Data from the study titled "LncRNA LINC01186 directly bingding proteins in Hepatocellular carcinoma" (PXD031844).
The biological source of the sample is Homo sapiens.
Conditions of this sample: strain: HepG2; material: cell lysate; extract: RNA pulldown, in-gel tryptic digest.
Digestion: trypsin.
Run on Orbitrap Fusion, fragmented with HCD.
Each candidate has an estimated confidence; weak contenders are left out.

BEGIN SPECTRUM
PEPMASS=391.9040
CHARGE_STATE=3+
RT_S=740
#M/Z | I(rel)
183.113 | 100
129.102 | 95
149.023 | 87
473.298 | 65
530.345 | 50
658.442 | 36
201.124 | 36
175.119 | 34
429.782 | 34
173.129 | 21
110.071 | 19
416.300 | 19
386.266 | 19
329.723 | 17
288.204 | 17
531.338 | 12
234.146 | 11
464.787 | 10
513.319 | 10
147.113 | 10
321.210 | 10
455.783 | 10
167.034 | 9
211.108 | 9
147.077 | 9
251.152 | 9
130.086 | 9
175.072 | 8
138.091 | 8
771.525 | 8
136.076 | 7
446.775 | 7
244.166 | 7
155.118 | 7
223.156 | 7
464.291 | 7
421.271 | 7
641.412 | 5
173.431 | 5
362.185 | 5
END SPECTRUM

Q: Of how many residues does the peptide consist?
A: Length: 10 residues.

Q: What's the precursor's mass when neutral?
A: 1172.690 Da [(m/z − 1.00728) × 3].

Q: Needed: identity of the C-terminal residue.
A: That is arginine (R).

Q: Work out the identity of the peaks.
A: 175.119 y1 +R, 288.204 y2 +L, 416.300 y3 +K, 530.345 y4 +N, 658.442 y5 +K, 329.723 y5++, 771.525 y6 +L, 386.266 y6++, 429.782 y7++ +S, 473.298 y8++ +S, 513.319 y4-NH3, 641.412 y5-NH3, 321.210 y5-NH3++, 421.271 y7-NH3++, 464.291 y8-H2O++, 464.787 y8-NH3++, 211.108 b2-H2O, 201.124 a2, 147.077 internal SS-CO, 175.072 internal SS

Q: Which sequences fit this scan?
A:
- EVSSLKNKLR - confident

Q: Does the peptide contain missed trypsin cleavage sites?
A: 2 left uncut: after K6 and K8.